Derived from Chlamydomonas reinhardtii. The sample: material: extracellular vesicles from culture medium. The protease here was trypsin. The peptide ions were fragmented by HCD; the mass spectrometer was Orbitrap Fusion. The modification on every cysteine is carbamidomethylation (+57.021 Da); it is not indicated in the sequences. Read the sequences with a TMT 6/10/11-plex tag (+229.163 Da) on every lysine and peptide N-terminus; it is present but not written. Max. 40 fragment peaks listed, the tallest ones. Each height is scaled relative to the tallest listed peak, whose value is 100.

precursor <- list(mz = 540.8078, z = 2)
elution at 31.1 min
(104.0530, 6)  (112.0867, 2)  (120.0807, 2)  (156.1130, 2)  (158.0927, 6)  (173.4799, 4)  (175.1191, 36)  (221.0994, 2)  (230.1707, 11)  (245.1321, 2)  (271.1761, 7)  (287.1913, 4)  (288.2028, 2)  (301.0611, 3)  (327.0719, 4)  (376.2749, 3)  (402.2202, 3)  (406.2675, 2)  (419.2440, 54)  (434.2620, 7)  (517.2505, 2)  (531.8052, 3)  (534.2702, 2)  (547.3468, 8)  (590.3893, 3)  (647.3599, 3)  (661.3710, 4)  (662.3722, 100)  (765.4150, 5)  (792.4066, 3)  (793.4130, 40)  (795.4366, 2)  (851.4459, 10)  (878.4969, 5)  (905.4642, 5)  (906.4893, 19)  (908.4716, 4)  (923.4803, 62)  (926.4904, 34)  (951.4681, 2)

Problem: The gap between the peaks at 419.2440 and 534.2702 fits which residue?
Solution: Delta = 115.0262; match: aspartate (D) (residue mass 115.0269).

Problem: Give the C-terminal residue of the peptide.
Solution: Residue: arginine (R).

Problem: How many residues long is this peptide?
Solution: It contains 7 residues.

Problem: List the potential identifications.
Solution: GFLDMLR (prob. 0.99)

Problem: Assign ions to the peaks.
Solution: 104.0530 (M immonium), 112.0867 (R-NH3 immonium), 120.0807 (F immonium), 158.0927 (y1-NH3), 175.1191 (y1), 230.1707 (cleaved tag), 245.1321 (ML internal), 271.1761 (y2-NH3), 287.1913 (b1), 288.2028 (y2), 402.2202 (y3-NH3), 406.2675 (a2), 419.2440 (y3), 434.2620 (b2), 517.2505 (y4-NH3), 531.8052 (prec-H2O++), 534.2702 (y4), 547.3468 (b3), 647.3599 (y5), 662.3722 (b4), 765.4150 (a5), 793.4130 (b5), 878.4969 (a6), 906.4893 (b6)

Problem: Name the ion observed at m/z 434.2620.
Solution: Identity of m/z 434.2620: b2 - the first 2 residues (GF), charge 1+.

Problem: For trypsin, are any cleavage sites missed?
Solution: It has none.

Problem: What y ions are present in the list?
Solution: y1, y2, y3, y4 and y5.